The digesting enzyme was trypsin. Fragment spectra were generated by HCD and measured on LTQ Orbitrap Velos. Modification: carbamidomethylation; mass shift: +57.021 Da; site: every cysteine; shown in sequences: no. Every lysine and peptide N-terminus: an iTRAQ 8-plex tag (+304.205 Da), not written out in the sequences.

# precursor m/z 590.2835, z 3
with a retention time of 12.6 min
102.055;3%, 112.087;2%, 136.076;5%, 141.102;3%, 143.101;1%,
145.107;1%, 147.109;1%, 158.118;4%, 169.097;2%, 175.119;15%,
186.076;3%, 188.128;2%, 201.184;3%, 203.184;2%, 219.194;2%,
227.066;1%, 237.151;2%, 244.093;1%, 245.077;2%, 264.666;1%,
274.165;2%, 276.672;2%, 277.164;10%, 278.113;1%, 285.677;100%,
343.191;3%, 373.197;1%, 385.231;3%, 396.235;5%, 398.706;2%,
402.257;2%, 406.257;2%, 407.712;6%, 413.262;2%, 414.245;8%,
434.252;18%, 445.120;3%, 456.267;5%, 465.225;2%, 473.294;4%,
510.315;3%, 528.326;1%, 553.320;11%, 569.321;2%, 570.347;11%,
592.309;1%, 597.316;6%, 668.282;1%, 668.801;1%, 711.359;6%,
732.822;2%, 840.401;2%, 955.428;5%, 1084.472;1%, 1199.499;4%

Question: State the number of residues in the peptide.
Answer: It has 12 residues.

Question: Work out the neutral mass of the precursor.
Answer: Computed: 1767.829 Da. Method: (m/z − 1.00728) × 3.

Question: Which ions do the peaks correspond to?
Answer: 102.055 is immonium E; 112.087 is immonium R-NH3; 136.076 is immonium Y; 141.102 is internal-PA-CO; 169.097 is internal-PA; 175.119 is y1; 227.066 is internal-ED-H2O; 237.151 is y4++; 244.093 is internal-NE; 245.077 is internal-ED; 277.164 is y5-NH3++; 278.113 is internal-YN; 285.677 is y5++; 343.191 is y6++; 385.231 is y3-NH3; 396.235 is internal-PAAR; 398.706 is y7-H2O++; 402.257 is y3; 406.257 is a1; 407.712 is y7++; 434.252 is b1; 456.267 is y4-NH3; 465.225 is y8++; 473.294 is y4; 553.320 is y5-NH3; 569.321 is a2; 570.347 is y5; 597.316 is b2; 711.359 is b3; 840.401 is b4; 955.428 is b5; 1084.472 is b6; 1199.499 is b7

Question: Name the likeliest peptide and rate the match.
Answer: EYNEDEDPAARR
Certainty: high, 99%
Also possible: none close

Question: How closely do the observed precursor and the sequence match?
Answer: -2.5 ppm, based on a calculated m/z of 590.2850.

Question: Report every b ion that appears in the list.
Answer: b1, b2, b3, b4, b5, b6 and b7.

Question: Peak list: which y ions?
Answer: y1, y3, y4, y5, y6, y7 and y8.

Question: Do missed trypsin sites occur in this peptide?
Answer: Number missed: 1, directly after R11.